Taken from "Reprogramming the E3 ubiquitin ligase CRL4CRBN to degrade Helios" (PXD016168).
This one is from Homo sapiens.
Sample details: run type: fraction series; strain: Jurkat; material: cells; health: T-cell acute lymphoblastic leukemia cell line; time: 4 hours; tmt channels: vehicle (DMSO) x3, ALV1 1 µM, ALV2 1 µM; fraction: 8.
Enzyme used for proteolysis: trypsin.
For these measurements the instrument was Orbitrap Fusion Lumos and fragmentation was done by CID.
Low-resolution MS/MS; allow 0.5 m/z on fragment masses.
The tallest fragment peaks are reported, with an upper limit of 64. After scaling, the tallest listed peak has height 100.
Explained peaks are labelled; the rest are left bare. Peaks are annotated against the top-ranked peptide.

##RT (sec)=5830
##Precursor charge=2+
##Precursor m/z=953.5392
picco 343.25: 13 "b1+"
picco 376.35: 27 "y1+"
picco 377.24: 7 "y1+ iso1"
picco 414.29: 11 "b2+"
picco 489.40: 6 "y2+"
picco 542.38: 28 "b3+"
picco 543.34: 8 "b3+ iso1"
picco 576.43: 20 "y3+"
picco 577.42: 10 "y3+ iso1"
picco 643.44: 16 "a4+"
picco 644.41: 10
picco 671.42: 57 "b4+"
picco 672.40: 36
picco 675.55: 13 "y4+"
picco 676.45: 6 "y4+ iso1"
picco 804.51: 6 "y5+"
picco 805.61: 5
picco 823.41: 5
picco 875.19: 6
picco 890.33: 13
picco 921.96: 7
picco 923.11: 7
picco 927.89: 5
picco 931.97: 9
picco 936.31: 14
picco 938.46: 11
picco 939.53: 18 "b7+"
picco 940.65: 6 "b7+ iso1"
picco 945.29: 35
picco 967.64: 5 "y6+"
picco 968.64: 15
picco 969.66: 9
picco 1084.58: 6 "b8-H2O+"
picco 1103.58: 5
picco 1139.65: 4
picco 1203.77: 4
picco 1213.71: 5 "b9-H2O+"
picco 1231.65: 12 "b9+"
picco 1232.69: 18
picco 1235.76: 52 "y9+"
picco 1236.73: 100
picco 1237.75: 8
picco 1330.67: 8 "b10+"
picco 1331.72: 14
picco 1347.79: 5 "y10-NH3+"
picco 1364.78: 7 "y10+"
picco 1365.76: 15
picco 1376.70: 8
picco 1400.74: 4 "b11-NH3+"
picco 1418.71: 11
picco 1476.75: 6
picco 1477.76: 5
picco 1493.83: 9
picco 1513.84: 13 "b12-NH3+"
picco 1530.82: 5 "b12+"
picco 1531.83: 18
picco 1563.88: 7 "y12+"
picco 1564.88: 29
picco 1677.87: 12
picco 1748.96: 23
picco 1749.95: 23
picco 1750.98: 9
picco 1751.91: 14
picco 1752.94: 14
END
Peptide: [TMT6plex]-IAQEPGNYEVSIK[TMT6plex]
Reliability: very strong
Theoretical neutral mass: 1905.0613 Da; Explained intensity: 42%; Backbone bonds with an ion: 10 of 12; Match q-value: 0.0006; From protein: Filamin-B (FLNB, O75369); Residues: 2253-2265; Precursor neutral mass: 1905.064 Da; Termini: one end was not made by the enzyme